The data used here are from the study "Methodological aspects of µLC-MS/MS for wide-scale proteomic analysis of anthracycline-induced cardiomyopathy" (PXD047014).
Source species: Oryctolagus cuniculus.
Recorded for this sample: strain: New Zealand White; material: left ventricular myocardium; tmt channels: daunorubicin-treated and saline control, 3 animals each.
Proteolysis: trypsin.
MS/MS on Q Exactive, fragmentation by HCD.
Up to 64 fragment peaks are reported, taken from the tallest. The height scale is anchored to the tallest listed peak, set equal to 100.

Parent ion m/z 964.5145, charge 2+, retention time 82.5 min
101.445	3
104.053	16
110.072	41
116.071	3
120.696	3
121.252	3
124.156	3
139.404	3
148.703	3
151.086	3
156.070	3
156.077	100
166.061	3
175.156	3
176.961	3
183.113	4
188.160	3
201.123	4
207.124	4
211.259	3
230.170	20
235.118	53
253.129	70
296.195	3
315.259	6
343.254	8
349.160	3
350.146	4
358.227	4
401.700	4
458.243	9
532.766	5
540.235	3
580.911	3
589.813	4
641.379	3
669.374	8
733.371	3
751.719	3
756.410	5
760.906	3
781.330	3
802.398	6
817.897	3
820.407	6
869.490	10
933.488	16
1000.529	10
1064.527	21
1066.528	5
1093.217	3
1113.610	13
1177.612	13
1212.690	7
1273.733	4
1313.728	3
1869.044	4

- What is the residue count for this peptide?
  Peptide length = 15 residues.

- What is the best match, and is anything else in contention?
  [+229.1629]-LM[+15.9949]NESLMLVTALNPH (99%)

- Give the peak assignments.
  104.053: imm. M; 110.072: imm. H; 156.077: y1; 183.113: int(SL-H2O); 201.123: int(SL); 230.170: intact tag; 235.118: y2-H2O; 253.129: y2; 315.259: a1; 343.254: b1; 349.160: y3-H2O; 350.146: y3-NH3; 589.813: y11-NH3(2+); 669.374: b4-CH4SO; 733.371: b4; 756.410: b5-CH4SO; 802.398: b5-H2O; 820.407: b5; 869.490: b6-CH4SO; 933.488: b6; 1000.529: b7-CH4SO; 1064.527: b7; 1113.610: b8-CH4SO; 1177.612: b8; 1212.690: b9-CH4SO; 1313.728: b10-CH4SO

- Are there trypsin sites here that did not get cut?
  None present.

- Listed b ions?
  b1, b4, b5, b6, b7 and b8.

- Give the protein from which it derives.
  Fumarate hydratase, mitochondrial (FH, G1TUE0), residues 446 to 460 (shared; other genes: 1).

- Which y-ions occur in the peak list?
  y1 and y2.